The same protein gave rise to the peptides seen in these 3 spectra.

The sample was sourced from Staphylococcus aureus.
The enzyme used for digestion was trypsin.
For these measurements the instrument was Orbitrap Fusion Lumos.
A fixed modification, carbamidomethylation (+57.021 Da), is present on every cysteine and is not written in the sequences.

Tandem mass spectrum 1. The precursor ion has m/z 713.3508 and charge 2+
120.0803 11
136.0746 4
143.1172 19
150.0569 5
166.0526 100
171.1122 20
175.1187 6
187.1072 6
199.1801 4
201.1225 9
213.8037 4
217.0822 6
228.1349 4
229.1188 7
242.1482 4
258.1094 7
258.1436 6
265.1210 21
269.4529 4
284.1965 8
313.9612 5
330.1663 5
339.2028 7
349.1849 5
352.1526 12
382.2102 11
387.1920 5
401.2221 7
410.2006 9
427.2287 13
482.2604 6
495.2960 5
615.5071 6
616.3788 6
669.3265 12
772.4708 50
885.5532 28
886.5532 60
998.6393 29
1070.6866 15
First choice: GILDTEQFGLSVM(+15.99) (firm, 99%)
Assigned peaks: 120.08 imm F | 143.12 a2 | 166.05 y1 | 171.11 b2 | 201.12 y2-CH4SO | 258.14 GLS internal | 265.12 y2 | 284.20 b3 | 330.17 LDT internal | 352.15 y3 | 482.26 b5-H2O | 669.33 y6

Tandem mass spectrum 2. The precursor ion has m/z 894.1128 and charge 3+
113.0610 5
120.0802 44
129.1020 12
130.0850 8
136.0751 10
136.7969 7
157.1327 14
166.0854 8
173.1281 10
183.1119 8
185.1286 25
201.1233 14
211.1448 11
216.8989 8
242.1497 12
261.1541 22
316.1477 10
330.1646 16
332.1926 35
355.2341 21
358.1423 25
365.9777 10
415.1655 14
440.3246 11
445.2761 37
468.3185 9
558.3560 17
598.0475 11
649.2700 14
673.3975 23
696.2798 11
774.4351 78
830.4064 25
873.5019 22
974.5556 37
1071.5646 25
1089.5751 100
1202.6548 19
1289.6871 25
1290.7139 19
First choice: ALLGIDSCPMEGFSLDTVTDILANK (firm, 98%)
Assigned peaks: 120.08 imm F | 129.10 y1-H2O | 130.09 y1-NH3 | 157.13 a2 | 173.13 SL-CO internal | 183.11 SL-H2O internal | 185.13 b2 | 201.12 SL internal | 261.15 y2 | 316.15 IDS internal | 330.16 LDT internal | 332.19 y3 | 355.23 b4 | 358.14 PME internal | 415.17 PMEG internal | 440.32 a5 | 445.28 y4 | 468.32 b5 | 558.36 y5 | 774.44 y7 | 830.41 b8 | 873.50 y8 | 974.56 y9 | 1071.56 y10-H2O | 1089.58 y10 | 1202.65 y11 | 1289.69 y12

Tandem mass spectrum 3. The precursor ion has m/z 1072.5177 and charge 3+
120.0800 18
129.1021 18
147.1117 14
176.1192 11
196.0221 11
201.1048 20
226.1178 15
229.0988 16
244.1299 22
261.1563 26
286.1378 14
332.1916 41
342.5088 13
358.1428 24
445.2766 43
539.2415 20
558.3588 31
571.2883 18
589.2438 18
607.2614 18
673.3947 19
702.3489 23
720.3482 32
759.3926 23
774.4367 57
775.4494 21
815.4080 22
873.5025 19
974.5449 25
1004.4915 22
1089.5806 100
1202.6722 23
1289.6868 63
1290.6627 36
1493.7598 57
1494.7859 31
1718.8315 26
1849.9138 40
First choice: MMTTAALLGIDSCPMEGFSLDTVTDILANK (firm, 99%)
Assigned peaks: 120.08 imm F | 129.10 y1-H2O | 147.11 y1 | 201.10 PM-CO internal | 229.10 PM internal | 244.13 y2-NH3 | 261.16 y2 | 286.14 GID internal | 332.19 y3 | 358.14 PME internal | 445.28 y4 | 558.36 y5 | 589.24 b6-H2O | 607.26 b6 | 673.39 y6 | 720.35 b7 | 774.44 y7 | 815.41 b8-H2O | 873.50 y8 | 974.54 y9 | 1089.58 y10 | 1202.67 y11 | 1289.69 y12 | 1493.76 y14

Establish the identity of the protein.
Putative NAD(P)H nitroreductase SAV2523 (SAV2523, Q99RB2).

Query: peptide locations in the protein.
MMTTAALLGIDSCPMEGFSLDTVTDILANK (151-180), ALLGIDSCPMEGFSLDTVTDILANK (156-180), GILDTEQFGLSVM (181-193).

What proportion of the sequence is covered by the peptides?
Residue count: 43 covered of 223 total (19%).